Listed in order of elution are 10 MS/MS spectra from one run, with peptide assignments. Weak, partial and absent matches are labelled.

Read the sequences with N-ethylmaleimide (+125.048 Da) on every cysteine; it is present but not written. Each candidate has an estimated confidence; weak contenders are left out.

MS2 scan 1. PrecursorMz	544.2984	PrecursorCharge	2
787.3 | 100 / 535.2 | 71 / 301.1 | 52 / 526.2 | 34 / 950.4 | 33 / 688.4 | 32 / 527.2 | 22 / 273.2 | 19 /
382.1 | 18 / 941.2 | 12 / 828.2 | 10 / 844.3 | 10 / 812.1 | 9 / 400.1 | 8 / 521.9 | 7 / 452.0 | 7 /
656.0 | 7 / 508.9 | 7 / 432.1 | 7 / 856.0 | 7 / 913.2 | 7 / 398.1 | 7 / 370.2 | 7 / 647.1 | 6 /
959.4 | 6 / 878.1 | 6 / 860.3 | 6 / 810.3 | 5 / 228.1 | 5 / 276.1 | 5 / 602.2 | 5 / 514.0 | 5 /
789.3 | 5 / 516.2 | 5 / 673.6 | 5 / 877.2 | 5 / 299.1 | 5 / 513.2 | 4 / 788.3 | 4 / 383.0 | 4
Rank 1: HYVGGNSILK, high, 95%
Labelled peaks: 688.4 y(7), 787.3 y(8), 950.4 y(9), 301.1 b(2), 400.1 b(3), 514.0 b(5), 828.2 b(8), 941.2 b(9), 382.1 b(3)-H2O, 810.3 b(8)-H2O, 273.2 a(2), 535.2 precursor-H2O(2+), 383.0 b(3)-H2O+i, 788.3 y(8)+i

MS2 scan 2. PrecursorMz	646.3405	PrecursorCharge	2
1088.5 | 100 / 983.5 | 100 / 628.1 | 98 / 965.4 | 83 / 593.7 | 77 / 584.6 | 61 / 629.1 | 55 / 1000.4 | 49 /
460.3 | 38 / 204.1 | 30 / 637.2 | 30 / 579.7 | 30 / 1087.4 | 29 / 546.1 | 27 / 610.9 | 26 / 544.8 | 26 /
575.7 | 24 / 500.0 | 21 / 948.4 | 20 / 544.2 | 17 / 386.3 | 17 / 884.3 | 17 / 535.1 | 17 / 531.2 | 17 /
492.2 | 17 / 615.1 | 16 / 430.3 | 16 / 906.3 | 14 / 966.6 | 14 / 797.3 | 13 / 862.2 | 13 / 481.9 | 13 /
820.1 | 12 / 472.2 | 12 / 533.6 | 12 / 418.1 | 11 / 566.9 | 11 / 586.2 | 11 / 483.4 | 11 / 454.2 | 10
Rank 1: unassigned

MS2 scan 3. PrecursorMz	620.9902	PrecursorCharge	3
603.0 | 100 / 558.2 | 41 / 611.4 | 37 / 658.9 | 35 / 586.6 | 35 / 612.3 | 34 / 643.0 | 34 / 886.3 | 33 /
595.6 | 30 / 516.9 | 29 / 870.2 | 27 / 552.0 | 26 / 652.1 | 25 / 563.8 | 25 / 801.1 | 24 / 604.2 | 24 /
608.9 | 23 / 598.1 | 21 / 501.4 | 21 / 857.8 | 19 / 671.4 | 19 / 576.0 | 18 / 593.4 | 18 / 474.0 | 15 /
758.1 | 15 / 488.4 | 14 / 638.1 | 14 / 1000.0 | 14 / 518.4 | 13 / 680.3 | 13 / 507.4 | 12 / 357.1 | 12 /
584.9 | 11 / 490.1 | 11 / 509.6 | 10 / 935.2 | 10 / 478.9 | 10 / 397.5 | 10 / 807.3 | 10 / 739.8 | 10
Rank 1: NRDHSTTYGASLGGAIIK, very high, 98%
Labelled peaks: 501.4 y(5), 558.2 y(6), 671.4 y(7), 886.3 y(10), 576.0 y(12)(2+), 488.4 b(8)(2+), 552.0 b(10)(2+), 595.6 b(11)(2+), 652.1 b(12)(2+), 857.8 b(17)(2+), 586.6 b(11)-H2O(2+), 516.9 b(9)(2+) or y(11)-NH3(2+)

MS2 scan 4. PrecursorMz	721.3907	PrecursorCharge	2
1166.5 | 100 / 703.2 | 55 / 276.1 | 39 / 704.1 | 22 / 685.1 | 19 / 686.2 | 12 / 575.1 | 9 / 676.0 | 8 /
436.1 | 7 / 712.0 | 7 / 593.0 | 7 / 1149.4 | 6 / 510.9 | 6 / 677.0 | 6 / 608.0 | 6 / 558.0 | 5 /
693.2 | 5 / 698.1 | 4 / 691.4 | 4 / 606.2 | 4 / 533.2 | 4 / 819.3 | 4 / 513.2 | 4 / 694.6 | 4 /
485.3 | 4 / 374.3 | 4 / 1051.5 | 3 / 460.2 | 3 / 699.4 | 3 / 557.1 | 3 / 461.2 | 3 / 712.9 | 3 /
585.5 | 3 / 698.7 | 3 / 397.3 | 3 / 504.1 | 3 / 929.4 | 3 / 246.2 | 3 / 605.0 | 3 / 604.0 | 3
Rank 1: REQVPGITGIDTR, very low, 30%
Labelled peaks: 276.1 y(2), 504.1 y(4), 929.4 y(9), 513.2 b(4), 1051.5 b(10), 1166.5 b(11), 1149.4 b(11)-NH3, 485.3 a(4), 575.1 b(11)-H2O(2+) or b(11)-NH3(2+)

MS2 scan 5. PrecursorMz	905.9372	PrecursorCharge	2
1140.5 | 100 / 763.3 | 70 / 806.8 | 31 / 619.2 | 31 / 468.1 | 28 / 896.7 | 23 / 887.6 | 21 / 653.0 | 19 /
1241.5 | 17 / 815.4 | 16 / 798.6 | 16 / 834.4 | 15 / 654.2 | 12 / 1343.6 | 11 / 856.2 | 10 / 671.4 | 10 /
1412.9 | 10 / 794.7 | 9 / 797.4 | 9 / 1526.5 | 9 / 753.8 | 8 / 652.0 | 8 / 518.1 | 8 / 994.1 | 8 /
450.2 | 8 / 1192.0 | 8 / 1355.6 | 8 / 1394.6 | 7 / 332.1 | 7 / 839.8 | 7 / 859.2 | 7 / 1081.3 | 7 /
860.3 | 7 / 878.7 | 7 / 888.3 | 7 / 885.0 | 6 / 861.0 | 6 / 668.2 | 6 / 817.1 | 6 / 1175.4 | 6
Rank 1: VVAEGNTPCPVTADGQK, very high, 99%
Labelled peaks: 332.1 y(3), 518.1 y(5), 619.2 y(6), 815.4 y(8), 1140.5 y(10), 1241.5 y(11), 1355.6 y(12), 806.8 y(15)(2+), 671.4 b(7), 797.4 y(8)-H2O, 1394.6 y(13)-H2O, 896.7 precursor-H2O(2+)

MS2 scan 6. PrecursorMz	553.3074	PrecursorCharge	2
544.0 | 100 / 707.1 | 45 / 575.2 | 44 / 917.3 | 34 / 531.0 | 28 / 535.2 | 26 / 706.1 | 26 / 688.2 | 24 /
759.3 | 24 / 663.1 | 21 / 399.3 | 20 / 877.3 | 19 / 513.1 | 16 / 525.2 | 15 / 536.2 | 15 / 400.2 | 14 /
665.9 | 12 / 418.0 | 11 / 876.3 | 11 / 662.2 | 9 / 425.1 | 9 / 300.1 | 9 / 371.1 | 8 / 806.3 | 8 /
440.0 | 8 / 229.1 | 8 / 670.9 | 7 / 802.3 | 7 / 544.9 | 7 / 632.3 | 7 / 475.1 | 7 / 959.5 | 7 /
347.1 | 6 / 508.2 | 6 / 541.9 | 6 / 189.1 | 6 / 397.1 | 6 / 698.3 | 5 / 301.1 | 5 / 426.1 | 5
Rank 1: GMGTAIPFALK, high, 90%
Labelled peaks: 575.2 y(5), 688.2 y(6), 759.3 y(7), 917.3 y(9), 347.1 b(4), 418.0 b(5), 531.0 b(6), 959.5 b(10), 513.1 b(6)-H2O, 544.0 precursor-H2O(2+)

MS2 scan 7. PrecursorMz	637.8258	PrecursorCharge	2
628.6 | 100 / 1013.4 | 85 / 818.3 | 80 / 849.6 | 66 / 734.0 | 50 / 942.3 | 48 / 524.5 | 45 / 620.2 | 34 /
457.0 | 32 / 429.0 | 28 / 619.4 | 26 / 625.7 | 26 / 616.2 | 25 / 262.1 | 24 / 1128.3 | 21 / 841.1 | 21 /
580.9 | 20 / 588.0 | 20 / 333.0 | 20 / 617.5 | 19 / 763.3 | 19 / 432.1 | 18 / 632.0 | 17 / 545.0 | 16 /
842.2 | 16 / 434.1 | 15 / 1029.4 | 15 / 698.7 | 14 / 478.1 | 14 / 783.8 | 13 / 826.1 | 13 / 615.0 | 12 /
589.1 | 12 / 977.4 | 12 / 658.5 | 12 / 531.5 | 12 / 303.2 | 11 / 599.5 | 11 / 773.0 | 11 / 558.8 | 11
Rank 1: NFATSLYSMIK, high, 85%
Labelled peaks: 478.1 y(4), 841.1 y(7), 942.3 y(8), 1013.4 y(9), 580.9 y(10)(2+), 262.1 b(2), 333.0 b(3), 434.1 b(4), 1128.3 b(10), 616.2 b(6)-H2O, 628.6 precursor-H2O(2+)

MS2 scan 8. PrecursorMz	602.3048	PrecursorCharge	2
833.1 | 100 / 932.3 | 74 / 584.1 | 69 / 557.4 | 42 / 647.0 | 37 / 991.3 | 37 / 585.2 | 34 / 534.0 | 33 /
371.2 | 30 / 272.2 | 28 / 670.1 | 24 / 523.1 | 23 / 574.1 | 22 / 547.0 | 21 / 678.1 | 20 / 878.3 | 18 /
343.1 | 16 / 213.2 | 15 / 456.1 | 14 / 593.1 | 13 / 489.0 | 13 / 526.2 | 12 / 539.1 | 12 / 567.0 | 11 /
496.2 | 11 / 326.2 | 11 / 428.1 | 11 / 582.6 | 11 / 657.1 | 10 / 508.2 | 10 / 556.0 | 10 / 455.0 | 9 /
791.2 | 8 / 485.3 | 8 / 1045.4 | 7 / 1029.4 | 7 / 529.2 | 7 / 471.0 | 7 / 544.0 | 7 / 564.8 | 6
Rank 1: SAIVWLCMR, high, 95%
Labelled peaks: 534.0 y(3), 647.0 y(4), 833.1 y(5), 932.3 y(6), 1045.4 y(7), 523.1 y(7)(2+), 272.2 b(3), 371.2 b(4), 557.4 b(5), 670.1 b(6), 1029.4 b(8), 539.1 b(5)-H2O, 529.2 a(5), 593.1 precursor-H2O(2+)

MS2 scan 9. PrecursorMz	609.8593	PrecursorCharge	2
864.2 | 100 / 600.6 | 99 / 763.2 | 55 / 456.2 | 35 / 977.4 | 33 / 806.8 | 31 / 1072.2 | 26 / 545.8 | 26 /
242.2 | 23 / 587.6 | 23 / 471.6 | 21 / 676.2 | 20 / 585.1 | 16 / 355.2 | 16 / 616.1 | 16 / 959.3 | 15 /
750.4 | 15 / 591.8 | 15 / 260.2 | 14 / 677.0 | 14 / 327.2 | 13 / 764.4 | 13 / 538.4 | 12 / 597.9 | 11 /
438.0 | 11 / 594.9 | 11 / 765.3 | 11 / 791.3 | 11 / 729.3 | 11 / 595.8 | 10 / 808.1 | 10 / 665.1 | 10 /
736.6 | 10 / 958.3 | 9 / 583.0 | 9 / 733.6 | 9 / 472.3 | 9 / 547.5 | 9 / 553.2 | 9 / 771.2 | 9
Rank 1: GAILTFNELLK, high, 90%
Labelled peaks: 260.2 y(2), 616.1 y(5), 763.2 y(6), 864.2 y(7), 977.4 y(8), 545.8 y(9)(2+), 456.2 b(5), 959.3 b(9), 438.0 b(5)-H2O, 585.1 b(6)-H2O, 327.2 a(4), 242.2 b(3) or y(2)-H2O, 355.2 b(4) or y(3)-H2O, 600.6 precursor-H2O(2+), 764.4 y(6)+i

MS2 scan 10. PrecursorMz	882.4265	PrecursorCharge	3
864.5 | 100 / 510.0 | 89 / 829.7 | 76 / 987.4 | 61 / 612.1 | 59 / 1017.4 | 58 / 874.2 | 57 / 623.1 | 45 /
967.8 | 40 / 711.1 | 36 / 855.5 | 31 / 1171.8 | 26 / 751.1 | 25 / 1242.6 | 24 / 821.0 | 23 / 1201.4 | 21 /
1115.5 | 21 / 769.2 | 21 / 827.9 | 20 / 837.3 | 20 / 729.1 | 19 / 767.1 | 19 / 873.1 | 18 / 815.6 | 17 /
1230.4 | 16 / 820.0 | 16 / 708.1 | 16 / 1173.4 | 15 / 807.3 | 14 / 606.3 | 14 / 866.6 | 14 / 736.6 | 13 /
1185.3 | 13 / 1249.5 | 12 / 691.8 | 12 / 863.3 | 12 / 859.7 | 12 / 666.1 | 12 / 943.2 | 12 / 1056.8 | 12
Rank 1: FQSFNERDEVYGWIYVPAAEPK, high, 90%
Labelled peaks: 612.1 y(6), 711.1 y(7), 874.2 y(8), 987.4 y(9), 1173.4 y(10), 1230.4 y(11), 1185.3 y(20)(2+), 1249.5 y(21)(2+), 510.0 b(4), 708.1 b(11)(2+), 736.6 b(12)(2+), 829.7 b(13)(2+), 967.8 b(15)(2+), 1017.4 b(16)(2+), 1201.4 b(20)(2+), 859.7 y(15)-H2O(2+), 1056.8 b(17)-H2O(2+)

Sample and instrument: The protein sample was treated with trypsin for digestion. Fragmentation was carried out by CID, with Orbitrap Fusion Lumos as the instrument. The fragment scans are low resolution (about ±0.5 m/z).